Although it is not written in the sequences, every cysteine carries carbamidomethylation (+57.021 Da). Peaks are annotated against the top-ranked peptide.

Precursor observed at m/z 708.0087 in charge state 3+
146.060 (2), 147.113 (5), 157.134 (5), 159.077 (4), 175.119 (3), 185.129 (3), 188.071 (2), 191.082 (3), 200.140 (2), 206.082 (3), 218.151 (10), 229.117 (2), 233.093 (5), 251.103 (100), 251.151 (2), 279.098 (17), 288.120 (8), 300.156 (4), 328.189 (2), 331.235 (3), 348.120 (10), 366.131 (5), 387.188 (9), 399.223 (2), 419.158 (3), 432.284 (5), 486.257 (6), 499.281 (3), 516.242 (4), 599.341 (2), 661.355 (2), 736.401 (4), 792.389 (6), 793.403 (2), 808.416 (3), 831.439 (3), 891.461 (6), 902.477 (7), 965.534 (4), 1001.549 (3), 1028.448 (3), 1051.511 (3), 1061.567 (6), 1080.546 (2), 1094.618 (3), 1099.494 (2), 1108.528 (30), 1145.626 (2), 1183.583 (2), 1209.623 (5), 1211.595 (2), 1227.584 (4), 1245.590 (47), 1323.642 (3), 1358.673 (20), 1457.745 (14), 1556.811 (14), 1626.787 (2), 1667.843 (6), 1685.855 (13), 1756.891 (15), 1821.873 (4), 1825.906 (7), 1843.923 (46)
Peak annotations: 147.113 [y1], 157.134 [int IA-CO], 159.077 [int SA], 185.129 [int IA], 200.140 [y2-H2O], 218.151 [y2], 229.117 [int EV], 251.103 [a2], 251.151 [int LH], 279.098 [b2], 288.120 [int SAE], 300.156 [int AEV], 328.189 [int EVV], 331.235 [y3], 348.120 [b3-H2O], 366.131 [b3], 387.188 [int SAEV], 399.223 [int AEVV], 419.158 [b4-H2O], 432.284 [y4], 661.355 [y6], 808.416 [y7], 1051.511 [y9], 1108.528 [y10], 1227.584 [y11-H2O], 1245.590 [y11], 1358.673 [y12], 1457.745 [y13], 1556.811 [y14], 1667.843 [y15-H2O], 1685.855 [y15], 1756.891 [y16], 1825.906 [y17-H2O], 1843.923 [y17]
Top hit: DYSAEVVLHGENFNDTIAK
Reliability: 0.99
PTMs: none
Elemental formula: C93H140N24O33
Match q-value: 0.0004
Stretches of unproven order: D1-Y2, E11-N12, N14-D15

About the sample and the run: The sample is from Enterobacter cloacae. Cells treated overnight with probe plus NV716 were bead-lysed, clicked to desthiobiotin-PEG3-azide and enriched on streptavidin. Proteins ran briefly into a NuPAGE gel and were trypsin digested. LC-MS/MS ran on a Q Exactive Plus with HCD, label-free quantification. Sample details: strain: ATCC 23355; material: cell lysate; extract: streptavidin enrichment of click-labelled proteins. Enzymatic digestion was performed using trypsin. Instrument of acquisition: Q Exactive Plus. Peaks come from MaxQuant's processed lists, in which most multiply charged fragments are given as 1+.